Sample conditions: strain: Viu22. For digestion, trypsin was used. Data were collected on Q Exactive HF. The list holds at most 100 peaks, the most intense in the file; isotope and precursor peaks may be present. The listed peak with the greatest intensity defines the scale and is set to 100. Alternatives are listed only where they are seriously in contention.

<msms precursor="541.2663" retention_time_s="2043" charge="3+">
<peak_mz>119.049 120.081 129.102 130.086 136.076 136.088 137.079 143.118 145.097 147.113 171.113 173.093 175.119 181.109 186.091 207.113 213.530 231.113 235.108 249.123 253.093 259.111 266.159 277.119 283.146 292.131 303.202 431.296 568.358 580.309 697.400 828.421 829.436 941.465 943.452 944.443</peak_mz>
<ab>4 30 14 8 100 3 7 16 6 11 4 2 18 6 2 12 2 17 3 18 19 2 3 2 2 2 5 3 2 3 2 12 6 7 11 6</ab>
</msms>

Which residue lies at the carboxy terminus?
K (lysine).

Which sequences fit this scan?
#1 EFYAGLDEEHKGVK (prob. 99%)

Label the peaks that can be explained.
136.08: imm. Y | 120.08: imm. F | 249.12: a2 | 143.12: int. GL-CO | 129.10: y1-H2O | 207.11: int. YA-CO | 147.11: y1 | 130.09: y1-NH3 | 941.47: y8 | 137.08: imm. Y 13C | 303.20: y3 | 171.11: int. GL | 235.11: int. YA | 266.16: int. HK | 431.30: y4 | 277.12: b2 | 568.36: y5 | 259.11: b2-H2O | 292.13: int. YAG | 697.40: y6